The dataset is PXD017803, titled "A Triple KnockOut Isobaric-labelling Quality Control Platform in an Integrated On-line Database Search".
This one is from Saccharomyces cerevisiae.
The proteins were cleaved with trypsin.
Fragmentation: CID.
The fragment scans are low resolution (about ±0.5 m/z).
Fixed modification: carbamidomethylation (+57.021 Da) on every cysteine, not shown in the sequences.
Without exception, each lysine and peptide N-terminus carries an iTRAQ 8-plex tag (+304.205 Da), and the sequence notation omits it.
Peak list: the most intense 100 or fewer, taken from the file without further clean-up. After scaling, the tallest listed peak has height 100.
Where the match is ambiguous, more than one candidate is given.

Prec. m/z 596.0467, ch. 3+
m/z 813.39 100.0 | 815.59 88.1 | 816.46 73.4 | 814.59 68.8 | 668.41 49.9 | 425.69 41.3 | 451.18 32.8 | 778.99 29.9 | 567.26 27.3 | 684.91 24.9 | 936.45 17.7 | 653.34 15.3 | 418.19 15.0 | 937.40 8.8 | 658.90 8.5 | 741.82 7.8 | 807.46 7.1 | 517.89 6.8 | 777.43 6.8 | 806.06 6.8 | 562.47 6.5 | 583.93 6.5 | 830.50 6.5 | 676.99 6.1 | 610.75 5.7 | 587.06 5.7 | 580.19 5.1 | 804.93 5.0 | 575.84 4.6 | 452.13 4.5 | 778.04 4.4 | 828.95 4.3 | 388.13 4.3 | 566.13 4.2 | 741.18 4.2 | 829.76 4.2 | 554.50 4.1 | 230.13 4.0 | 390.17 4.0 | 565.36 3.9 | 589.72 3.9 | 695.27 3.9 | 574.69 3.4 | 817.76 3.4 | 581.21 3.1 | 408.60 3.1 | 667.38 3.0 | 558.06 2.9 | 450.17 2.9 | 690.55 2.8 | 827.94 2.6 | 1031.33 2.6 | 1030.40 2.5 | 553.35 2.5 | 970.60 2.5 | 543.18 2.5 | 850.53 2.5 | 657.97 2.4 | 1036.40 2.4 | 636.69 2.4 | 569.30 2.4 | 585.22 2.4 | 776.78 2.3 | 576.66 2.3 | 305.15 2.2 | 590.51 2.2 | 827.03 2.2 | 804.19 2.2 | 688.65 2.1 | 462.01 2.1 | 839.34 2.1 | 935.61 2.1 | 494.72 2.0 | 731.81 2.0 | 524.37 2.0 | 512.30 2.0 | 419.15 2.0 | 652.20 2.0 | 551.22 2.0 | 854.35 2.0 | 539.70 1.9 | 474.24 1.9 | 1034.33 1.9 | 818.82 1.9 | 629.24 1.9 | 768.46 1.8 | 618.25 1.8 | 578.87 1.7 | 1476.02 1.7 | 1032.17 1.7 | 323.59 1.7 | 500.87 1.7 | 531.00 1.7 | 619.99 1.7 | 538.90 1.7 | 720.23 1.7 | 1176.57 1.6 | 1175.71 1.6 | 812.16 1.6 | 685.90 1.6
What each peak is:
b7++: 668.41
b2++: 425.69
y1: 451.18
b5++: 567.26
y7++: 684.91
y6: 936.45
y3: 653.34
b1: 418.19
y6 isotope: 937.40
b4++: 517.89
y1 isotope: 452.13
y2: 566.13
a1: 390.17
b2: 850.53
y5: 839.34
b1 isotope: 419.15
Peptide candidates:
  IKPSVSDK (prob. 0.99)
Chemical formula: C59[13C]21H140N19[15N]3O22 | Theoretical neutral mass: 1785.1128 Da | Mass error: +3.1 ppm | Share of listed intensity explained: 30% | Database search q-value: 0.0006 | Species: Saccharomyces cerevisiae | Observed mass: 1785.118 Da | Residues whose order the peaks leave open: none